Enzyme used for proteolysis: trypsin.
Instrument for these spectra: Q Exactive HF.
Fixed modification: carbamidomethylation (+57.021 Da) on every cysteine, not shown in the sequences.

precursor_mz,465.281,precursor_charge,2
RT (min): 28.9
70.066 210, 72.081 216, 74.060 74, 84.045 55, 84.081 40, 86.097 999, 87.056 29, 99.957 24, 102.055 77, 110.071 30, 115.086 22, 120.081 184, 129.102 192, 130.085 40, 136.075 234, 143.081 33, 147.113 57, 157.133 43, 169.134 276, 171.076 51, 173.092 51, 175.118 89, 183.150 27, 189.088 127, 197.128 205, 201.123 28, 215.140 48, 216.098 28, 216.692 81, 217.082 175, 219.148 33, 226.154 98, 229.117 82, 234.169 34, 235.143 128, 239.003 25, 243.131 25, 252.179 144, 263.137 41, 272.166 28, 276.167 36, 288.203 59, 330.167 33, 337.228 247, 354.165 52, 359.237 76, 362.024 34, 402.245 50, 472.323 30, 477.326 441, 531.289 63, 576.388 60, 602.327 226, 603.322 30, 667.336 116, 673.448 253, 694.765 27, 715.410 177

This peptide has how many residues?
Residue count: 8.

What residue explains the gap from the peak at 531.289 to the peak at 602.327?
The separation is 71.038, consistent with alanine (A) at residue mass 71.037.

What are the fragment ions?
- 175.12: y1
- 531.29: y4
- 602.33: y5
- 715.41: y6
- 215.14: b2
- 197.13: b2-H2O
- 74.06: a1
- 86.10: immonium L/I

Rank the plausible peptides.
TLLAKNNR
Est. probability: 0.95

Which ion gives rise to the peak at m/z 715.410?
m/z 715.410: y6, the last 6 residues (LAKNNR), charge 1+.